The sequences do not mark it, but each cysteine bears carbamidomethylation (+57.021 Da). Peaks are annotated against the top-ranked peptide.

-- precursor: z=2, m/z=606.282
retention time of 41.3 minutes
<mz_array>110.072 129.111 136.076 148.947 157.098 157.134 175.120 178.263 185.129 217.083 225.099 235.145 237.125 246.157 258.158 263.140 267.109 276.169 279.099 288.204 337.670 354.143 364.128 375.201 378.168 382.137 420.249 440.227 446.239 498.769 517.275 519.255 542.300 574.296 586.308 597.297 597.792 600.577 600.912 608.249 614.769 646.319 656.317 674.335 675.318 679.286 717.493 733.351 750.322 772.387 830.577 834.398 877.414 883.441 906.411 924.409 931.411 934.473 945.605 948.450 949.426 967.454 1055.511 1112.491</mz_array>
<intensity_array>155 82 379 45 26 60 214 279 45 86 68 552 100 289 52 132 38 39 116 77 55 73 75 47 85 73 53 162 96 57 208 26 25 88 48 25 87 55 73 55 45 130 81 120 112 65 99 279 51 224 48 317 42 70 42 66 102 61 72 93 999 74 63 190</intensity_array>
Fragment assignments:
ion	m/z
immonium Y	136.076
y1	175.120
int DT	217.083
a2	235.145
y2	246.157
b2	263.140
int YD	279.099
y3	375.201
b3	378.168
y4	446.239
y5	517.275
y6	646.319
y7	733.351
y8	834.398
y9-H2O	931.411
y9	949.426
y10	1112.491
Potential peptides: {"VYDTSEAAEAR": "99%"}
Modifications: none
Explained intensity: 54%
Bonds covered: 10 of 10
From protein: O-succinylhomoserine sulfhydrylase (metZ, Q2KCU5)
Location: 35-45
Organism: Rhizobium etli
Neutral mass: 1210.549 Da

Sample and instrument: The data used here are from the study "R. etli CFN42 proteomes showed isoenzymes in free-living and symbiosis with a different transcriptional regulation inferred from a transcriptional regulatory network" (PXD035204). Sample: Rhizobium etli CFN 42. Experimental condition: strain: CFN42; material: bacteroids from root nodules; setting: symbiosis with Phaseolus vulgaris; time: 18 days post-inoculation. Proteolysis was carried out with trypsin. The peptide ions were fragmented by HCD; the mass spectrometer was LTQ.